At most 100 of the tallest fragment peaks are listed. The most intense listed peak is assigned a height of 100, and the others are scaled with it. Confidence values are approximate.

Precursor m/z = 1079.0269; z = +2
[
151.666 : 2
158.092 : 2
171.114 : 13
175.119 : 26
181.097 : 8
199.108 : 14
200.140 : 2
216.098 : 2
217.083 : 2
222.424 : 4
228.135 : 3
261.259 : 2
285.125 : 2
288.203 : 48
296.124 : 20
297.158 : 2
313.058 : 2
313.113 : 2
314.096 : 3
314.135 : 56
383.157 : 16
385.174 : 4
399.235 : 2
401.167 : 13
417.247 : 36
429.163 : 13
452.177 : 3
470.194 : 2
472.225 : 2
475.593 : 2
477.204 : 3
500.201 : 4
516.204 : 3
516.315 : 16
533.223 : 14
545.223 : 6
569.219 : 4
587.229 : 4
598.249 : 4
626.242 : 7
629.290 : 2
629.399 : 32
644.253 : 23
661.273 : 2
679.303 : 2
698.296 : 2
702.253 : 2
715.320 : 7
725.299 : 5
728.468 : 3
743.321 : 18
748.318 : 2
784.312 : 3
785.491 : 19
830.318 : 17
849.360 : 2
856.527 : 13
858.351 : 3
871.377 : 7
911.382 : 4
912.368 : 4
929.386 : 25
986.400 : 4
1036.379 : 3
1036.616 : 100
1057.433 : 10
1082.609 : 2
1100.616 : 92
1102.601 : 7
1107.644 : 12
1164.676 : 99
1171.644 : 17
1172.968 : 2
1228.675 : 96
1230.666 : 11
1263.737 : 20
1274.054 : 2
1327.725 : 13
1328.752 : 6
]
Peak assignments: 175.119 -> y1, 288.203 -> y2, 417.247 -> y3, 516.315 -> y4, 629.399 -> y5, 728.468 -> y6, 785.491 -> y7, 856.527 -> y8, 1100.616 -> y10, 1171.644 -> y11, 1228.675 -> y12, 385.174 -> b4, 500.201 -> b5, 587.229 -> b6, 702.253 -> b7, 830.318 -> b8, 929.386 -> b9, 986.400 -> b10, 158.092 -> y1-NH3, 399.235 -> y3-H2O, 1036.616 -> y10-CH4SO, 1082.609 -> y10-H2O, 1164.676 -> y12-CH4SO, 1263.737 -> y13-CH4SO, 569.219 -> b6-H2O, 911.382 -> b9-H2O, 912.368 -> b9-NH3, 171.114 -> int. PT-CO, 181.097 -> int. PT-H2O, 199.108 -> int. PT, 200.140 -> int. QV-CO, 217.083 -> int. TD, 228.135 -> int. QV, 296.124 -> int. DPT-H2O, 314.135 -> int. DPT, 401.167 -> int. PTDS, 429.163 -> int. DPTD, 472.225 -> int. PM[+15.9949]AGV, 644.253 -> int. PTDSS[+27.9949]Q
Proposed peptide: ADPTDSS[+27.9949]QVGAPM[+15.9949]AGVLVELR
Confidence: 90%
Mods: formylation on S7 and oxidation on M13
Chemical formula: C90H149N25O34S
Theoretical neutral mass: 2156.0419 Da
Error: -1.3 ppm
Cleavages seen: 16 of 20
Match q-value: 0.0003
Precursor neutral mass: 2156.039 Da
Order not shown by the fragments: A1-T4, P12-M13

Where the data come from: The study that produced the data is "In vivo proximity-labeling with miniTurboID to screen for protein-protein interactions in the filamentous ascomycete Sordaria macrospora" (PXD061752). The origin of the sample is Sordaria macrospora. Sample conditions: material: mycelium, biotin affinity-enriched proteins; medium: Biomalt maize medium. The sample was digested using trypsin. These spectra were measured on Q Exactive HF. Charge deconvolution was applied to those fragments whose charge was readable.